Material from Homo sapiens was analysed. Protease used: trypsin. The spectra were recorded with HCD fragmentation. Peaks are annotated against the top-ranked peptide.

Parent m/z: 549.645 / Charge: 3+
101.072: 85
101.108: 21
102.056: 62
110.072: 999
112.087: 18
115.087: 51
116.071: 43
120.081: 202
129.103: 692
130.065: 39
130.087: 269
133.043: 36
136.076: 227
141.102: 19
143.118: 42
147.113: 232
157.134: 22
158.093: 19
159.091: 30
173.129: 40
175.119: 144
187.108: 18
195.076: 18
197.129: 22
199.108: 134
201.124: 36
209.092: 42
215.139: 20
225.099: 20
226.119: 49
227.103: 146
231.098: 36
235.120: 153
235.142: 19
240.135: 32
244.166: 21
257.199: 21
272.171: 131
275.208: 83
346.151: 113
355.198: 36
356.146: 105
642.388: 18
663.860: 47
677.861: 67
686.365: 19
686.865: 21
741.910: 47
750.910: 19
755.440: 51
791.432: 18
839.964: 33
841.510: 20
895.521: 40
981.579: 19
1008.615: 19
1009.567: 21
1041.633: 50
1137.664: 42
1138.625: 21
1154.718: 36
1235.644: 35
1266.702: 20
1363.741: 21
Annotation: 147.113 is y1 +K | 275.208 is y2 +K | 841.510 is y7 | 1041.633 is y9 +SL | 1154.718 is y10 +L | 642.388 is y11(2+) +E | 755.440 is y13(2+) +PE | 235.120 is b2 +HP | 686.865 is b12(2+) | 750.910 is b13(2+) +K | 129.103 is y1-18 | 130.087 is y1-17 | 257.199 is y2-18 | 346.151 is b3-18 | 677.861 is b12-18(2+) | 741.910 is b13-18(2+) | 173.129 is int LS-28 | 199.108 is int PE-28 | 201.124 is int LS | 209.092 is int PE-18 | 227.103 is int PE | 355.198 is int PEK | 356.146 is int PEE | 101.108 is immonium K | 102.056 is immonium E | 110.072 is immonium H | 112.087 is immonium R-17
Top candidate: HPEELSLLRAPEKK, 99%
Molecular formula: C73H123N21O22 | From protein: Fermitin family homolog 3 (FERMT3, Q86UX7) | Protein positions: 135-148 | Protein's organism: Homo sapiens | Observed mass: 1645.913 Da | Residues whose order the peaks leave open: S6-L7, L8-E12